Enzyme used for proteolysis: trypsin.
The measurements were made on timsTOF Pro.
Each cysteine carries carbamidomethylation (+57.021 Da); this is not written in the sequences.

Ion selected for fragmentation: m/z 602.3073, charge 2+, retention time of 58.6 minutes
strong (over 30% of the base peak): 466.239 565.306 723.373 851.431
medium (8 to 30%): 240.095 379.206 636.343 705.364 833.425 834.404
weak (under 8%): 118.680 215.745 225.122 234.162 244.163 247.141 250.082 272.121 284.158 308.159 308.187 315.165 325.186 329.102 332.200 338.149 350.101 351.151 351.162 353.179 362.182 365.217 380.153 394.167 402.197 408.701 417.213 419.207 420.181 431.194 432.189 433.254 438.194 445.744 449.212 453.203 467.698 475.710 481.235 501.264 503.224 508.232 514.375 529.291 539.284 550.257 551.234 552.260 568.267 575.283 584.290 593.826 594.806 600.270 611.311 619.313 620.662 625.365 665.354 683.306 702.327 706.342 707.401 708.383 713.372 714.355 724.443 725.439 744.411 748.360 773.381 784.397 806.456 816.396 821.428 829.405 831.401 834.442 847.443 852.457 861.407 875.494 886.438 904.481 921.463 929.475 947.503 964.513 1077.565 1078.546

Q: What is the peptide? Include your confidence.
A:
#1 (-17.03)-QQLQSAVSGFR: 99%

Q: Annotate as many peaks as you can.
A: y3 +GFR 379.206, y4 +S 466.239, y5 +V 565.306, y6 +A 636.343, y7 +S 723.373, y8 +Q 851.431, y9 +L 964.513, b2 +(-17.03)-QQ 240.095, b3 +L 353.179, b4 +Q 481.235, b5 +S 568.267, y3-NH3 362.182, y4-NH3 449.212, y6-NH3 619.313, y7-H2O 705.364, y7-NH3 706.342, y8-H2O 833.425, y8-NH3 834.404, y8-H2O²⁺ 417.213, b5-H2O 550.257, b5-NH3 551.234, a3 325.186, AVSG internal 315.165

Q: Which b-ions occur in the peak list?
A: b2, b3, b4 and b5.